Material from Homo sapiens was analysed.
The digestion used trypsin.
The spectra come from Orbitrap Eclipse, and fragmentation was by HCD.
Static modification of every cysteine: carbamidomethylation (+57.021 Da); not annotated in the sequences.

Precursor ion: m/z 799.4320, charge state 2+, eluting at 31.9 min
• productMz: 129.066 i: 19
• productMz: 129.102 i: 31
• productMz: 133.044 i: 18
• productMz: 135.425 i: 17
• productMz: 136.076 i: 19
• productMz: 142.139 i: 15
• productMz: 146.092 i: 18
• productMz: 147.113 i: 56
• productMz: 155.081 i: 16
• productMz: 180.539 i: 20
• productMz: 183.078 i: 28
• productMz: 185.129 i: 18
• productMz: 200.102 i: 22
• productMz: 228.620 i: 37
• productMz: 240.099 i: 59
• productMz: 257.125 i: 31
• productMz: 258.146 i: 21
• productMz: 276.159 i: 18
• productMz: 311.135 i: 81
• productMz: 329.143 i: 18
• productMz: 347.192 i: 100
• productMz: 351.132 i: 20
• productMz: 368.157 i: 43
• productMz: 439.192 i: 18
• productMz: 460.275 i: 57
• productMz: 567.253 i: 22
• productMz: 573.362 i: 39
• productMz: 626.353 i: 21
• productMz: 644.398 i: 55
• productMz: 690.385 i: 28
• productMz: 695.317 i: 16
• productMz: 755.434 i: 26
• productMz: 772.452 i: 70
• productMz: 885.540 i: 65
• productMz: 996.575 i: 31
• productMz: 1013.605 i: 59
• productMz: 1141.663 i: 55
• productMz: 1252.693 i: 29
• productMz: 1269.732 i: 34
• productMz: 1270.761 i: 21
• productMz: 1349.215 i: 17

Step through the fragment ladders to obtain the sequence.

Precursor record: m/z 799.4320 | charge 2+ | neutral mass 1596.849 Da.

y ions, from the C-terminus, starting at water plus a proton (19.018):
y1 147.113: +128.095 = K
y2 276.159: +129.046 = E
y3 347.192: +71.033 = A
y4 460.275: +113.083 = L/I
y5 573.362: +113.087 = L/I
y6 644.398: +71.036 = A
y7 772.452: +128.054 = Q
y8 885.540: +113.088 = L/I
y9 1013.605: +128.065 = Q
y10 1141.663: +128.058 = Q
y11 1269.732: +128.069 = Q
The whole peptide (MH+) lies 328.12 above the last y ion, matching residues left unassigned

Result: [328.12]QQQLQALLAEK, incomplete where a mass is shown. I and L are not distinguished.

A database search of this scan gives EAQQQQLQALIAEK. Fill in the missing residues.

The gap of 328.12 is EAQ, calculated 328.138.
Calculated mass 1596.847 Da; observed 1596.849 Da.

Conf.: 0.99
Peak identities:
mz,ion
347.192,y(3)
311.135,b(3)-18
772.452,y(7)
885.540,y(8)
1013.605,y(9)
460.275,y(4)
147.113,y(1)
1141.663,y(10)
644.398,y(6)
573.362,y(5)
1269.732,y(11)
257.125,int QQ
129.102,y(1)-18
996.575,y(9)-17
1252.693,y(11)-17
183.078,b(2)-18
690.385,y(12)-18^2
755.434,y(7)-17
567.253,b(5)-18
200.102,int AQ
258.146,y(2)-18
626.353,y(11)-18^2
329.143,b(3)
439.192,b(4)-18
276.159,y(2)
185.129,int AL
695.317,b(6)-18